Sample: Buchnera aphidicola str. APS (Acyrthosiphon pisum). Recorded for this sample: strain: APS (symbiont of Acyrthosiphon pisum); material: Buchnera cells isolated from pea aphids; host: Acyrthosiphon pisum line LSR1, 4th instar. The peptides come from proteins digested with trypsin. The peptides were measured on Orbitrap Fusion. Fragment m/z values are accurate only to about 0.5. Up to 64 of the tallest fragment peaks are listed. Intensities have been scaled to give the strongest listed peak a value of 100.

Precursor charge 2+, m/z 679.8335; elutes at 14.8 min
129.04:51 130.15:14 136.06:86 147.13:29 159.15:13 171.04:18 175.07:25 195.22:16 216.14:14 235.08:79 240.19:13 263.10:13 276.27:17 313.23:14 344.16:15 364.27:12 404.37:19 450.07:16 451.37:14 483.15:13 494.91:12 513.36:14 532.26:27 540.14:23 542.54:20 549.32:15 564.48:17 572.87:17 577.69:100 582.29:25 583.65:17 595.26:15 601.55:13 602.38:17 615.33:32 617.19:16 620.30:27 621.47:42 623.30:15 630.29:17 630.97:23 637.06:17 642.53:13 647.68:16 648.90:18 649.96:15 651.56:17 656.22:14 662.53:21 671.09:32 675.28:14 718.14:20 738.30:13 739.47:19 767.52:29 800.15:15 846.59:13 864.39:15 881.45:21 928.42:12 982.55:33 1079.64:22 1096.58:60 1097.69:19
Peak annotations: [(129.04, "y1-H2O"), (136.06, "immonium Y"), (147.13, "y1"), (235.08, "a2"), (263.10, "b2"), (276.27, "y2"), (404.37, "y3"), (602.38, "y5-H2O"), (620.30, "y5"), (621.47, "y10-H2O²⁺"), (671.09, "parent-H2O²⁺"), (739.47, "b6"), (767.52, "y6"), (881.45, "y7"), (982.55, "y8"), (1096.58, "y9"), (1097.69, "y9 13C")]
Possible sequences:
#1 VYNTNFSEKEK (prob. 0.99)
PTMs: none; Theoretical neutral mass: 1357.6514 Da; Protein: Periplasmic chaperone PpiD (ppiD, P57550); Neutral mass: 1357.652 Da